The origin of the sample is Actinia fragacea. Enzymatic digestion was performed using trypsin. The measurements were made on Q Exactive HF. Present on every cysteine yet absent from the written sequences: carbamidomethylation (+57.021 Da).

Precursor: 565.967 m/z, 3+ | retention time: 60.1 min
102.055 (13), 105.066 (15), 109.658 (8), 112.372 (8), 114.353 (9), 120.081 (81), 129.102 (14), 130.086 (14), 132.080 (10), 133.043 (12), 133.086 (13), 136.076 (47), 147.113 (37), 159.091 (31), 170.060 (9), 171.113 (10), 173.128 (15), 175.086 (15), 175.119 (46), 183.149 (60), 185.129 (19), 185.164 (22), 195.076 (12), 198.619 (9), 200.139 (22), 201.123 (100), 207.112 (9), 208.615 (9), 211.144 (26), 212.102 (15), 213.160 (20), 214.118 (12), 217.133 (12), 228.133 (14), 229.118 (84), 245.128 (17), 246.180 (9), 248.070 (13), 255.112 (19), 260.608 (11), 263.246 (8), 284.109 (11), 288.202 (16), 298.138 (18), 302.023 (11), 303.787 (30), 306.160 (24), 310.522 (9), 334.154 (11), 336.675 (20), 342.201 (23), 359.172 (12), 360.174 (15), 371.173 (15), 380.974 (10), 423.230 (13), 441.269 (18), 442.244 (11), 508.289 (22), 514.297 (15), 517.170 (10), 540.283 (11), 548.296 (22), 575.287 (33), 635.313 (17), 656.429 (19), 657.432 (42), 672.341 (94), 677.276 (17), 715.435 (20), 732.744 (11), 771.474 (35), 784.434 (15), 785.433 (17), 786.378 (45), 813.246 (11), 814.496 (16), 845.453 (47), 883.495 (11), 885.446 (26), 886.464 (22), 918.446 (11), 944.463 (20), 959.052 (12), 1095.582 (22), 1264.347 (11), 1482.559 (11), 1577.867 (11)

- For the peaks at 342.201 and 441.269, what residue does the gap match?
  That is a gap of 99.068, so it matches valine (V) (residue mass 99.068).

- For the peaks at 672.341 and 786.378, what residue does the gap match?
  The step is 114.037; asparagine (N) has residue mass 114.043 and matches it.

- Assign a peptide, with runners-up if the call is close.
  DLLVCPIVNPGQTNR
ID confidence: 0.99

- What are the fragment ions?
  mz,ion
175.12,y1+
575.29,y5+
672.34,y6+
336.68,y6++
786.38,y7+
885.45,y8+
1095.58,y10+
548.30,y10++
229.12,b2+
342.20,b3+
441.27,b4+
201.12,a2+
371.17,internal CPI
133.04,imm C(cam)

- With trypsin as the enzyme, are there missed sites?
  No missed cleavages.

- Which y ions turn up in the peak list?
  y1, y5, y6, y7, y8 and y10.

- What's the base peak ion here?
  The signal at m/z 201.123 is annotated a2+: the first 2 residues (DL), charge 1+, minus CO.

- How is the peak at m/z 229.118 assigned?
  The peak at m/z 229.118 is assigned to b2+, which represents the first 2 residues (DL), charge 1+.